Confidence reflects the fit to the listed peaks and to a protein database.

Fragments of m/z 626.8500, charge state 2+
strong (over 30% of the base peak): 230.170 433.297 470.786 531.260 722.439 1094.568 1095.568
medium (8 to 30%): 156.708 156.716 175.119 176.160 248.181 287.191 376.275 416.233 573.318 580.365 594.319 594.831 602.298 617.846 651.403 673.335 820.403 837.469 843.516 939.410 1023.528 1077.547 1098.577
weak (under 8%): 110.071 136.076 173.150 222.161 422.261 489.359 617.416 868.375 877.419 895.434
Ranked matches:
1) [+229.1629]-GEDAAFGK[+229.1629] [99%]
Calculated monoisotopic mass: 1251.6865 Da
Precursor error: -0.8 ppm
Share of listed intensity explained: 55%
Bonds covered: 7 of 7
Ions assigned:
m/z 230.170: tag ion
m/z 287.191: b1
m/z 376.275: y1
m/z 416.233: b2
m/z 433.297: y2
m/z 531.260: b3
m/z 580.365: y3
m/z 602.298: b4
m/z 617.846: prec-18^2
m/z 651.403: y4
m/z 673.335: b5
m/z 722.439: y5
m/z 820.403: b6
m/z 837.469: y6
m/z 877.419: b7

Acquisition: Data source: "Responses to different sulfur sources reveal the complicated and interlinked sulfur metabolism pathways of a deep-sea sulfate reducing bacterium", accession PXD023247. Species sampled: Oceanidesulfovibrio marinus. The sample was digested using trypsin. These are HCD spectra acquired on Q Exactive Plus.